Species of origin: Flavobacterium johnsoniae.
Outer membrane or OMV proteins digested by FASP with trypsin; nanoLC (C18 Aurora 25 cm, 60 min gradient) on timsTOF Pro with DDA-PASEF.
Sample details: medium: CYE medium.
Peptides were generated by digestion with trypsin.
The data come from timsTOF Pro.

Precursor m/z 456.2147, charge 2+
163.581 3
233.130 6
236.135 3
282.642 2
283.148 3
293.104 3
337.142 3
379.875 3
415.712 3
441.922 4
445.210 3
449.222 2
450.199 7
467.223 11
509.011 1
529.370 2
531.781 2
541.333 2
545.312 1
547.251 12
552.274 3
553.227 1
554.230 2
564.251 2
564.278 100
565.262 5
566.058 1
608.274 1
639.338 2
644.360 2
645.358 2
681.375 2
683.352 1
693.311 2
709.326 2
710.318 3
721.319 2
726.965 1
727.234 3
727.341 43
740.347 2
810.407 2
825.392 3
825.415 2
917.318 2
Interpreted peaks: y4++ (282.642) | b4 (445.210) | y3-H2O (449.222) | y3-NH3 (450.199) | y3 (467.223) | y4-NH3 (547.251) | y4 (564.278) | y5-H2O (693.311)
Proposed sequence: SLM(ox)PEYR
Conf.: 35%
Other contenders: none in contention